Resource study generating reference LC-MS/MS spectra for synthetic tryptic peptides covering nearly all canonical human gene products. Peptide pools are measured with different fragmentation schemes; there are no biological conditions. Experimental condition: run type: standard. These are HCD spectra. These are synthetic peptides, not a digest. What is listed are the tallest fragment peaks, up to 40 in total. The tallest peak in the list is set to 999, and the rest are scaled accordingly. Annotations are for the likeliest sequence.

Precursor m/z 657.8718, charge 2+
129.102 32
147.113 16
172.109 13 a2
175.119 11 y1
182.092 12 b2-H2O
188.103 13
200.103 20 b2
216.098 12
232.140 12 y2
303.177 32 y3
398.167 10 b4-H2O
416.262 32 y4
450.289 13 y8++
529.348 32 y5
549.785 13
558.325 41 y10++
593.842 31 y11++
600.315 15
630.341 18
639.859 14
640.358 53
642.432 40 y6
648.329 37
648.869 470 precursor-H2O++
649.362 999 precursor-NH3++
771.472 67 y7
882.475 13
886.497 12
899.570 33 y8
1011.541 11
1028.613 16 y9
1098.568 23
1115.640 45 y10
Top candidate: QASEKELLIAGR - 99%
Calculated mass: 1313.7303 Da
Intensity explained: 87%
Backbone bonds with an ion: 11 of 11
Precursor neutral mass: 1313.729 Da
Residues whose order the peaks leave open: none